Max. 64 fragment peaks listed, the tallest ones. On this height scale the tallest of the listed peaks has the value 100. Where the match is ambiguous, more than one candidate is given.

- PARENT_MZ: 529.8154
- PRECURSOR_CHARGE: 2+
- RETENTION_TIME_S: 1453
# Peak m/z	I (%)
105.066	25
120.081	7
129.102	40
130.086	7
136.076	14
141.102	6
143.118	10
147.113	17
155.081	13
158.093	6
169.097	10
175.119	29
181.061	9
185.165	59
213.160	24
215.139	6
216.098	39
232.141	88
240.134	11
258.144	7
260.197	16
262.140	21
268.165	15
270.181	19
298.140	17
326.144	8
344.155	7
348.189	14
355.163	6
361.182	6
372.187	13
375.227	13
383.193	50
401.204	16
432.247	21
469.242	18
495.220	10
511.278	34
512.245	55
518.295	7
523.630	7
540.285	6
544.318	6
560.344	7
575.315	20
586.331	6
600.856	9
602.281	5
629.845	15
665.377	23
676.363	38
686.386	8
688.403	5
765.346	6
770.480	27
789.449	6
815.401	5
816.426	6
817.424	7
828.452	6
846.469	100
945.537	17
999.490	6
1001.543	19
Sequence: IVGLTGGIGSGK 99%
Modifications: none
Elemental formula: C46H83N13O15
Cleavages seen: 8 of 11
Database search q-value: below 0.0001
Stretches of unproven order: G7-I8, G9-G11
Peak annotations: 129.102 = y1-H2O, 130.086 = y1-NH3, 147.113 = y1, 185.165 = a2, 213.160 = b2, 216.098 = int(TGG), 240.134 = int(IGS-H2O), 258.144 = int(IGS), 270.181 = b3, 348.189 = y4, 518.295 = y6, 575.315 = y7, 676.363 = y8, 789.449 = y9, 828.452 = y10-H2O, 846.469 = y10, 945.537 = y11

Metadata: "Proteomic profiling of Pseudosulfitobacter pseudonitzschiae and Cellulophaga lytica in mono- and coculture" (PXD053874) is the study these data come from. The study covers Cellulophaga lytica and Pseudosulfitobacter pseudonitzschiae. Sample conditions: material: cells from agar colonies; medium: RMAR agar (1.2% agar). Peptides were produced with trypsin as the protease. Tandem mass spectra were obtained on Orbitrap Exploris 480 by means of HCD fragmentation.